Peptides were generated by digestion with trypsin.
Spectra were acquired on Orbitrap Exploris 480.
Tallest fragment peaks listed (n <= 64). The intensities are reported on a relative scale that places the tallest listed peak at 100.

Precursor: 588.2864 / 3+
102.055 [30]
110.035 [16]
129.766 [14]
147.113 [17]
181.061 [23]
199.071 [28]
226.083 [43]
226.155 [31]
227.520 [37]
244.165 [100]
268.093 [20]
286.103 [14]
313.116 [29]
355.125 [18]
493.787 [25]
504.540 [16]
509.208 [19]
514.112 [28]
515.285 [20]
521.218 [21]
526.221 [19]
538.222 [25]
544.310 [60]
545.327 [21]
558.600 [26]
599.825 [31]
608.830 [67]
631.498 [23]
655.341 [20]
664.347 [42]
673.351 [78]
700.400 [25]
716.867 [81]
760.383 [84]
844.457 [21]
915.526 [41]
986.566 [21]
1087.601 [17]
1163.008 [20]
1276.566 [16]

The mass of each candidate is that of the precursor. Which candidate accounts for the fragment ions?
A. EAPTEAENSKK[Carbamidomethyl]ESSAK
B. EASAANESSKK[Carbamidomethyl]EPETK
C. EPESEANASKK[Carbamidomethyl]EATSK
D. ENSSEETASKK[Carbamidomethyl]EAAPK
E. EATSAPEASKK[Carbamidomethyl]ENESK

D
Counting the matched b and y ions gives 1 for A, 1 for B, 1 for C, 13 for D and 1 for E.

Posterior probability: 85%
Peak annotations: 147.11 [y1], 244.17 [y2], 515.29 [y5], 700.40 [y6], 915.53 [y8], 986.57 [y9], 493.79 [y9^2], 1087.60 [y10], 544.31 [y10^2], 608.83 [y11^2], 673.35 [y12^2], 716.87 [y13^2], 760.38 [y14^2], 226.16 [y2-18], 599.83 [y11-18^2], 664.35 [y12-18^2], 226.08 [b2-18], 313.12 [b3-18], 102.06 [a1]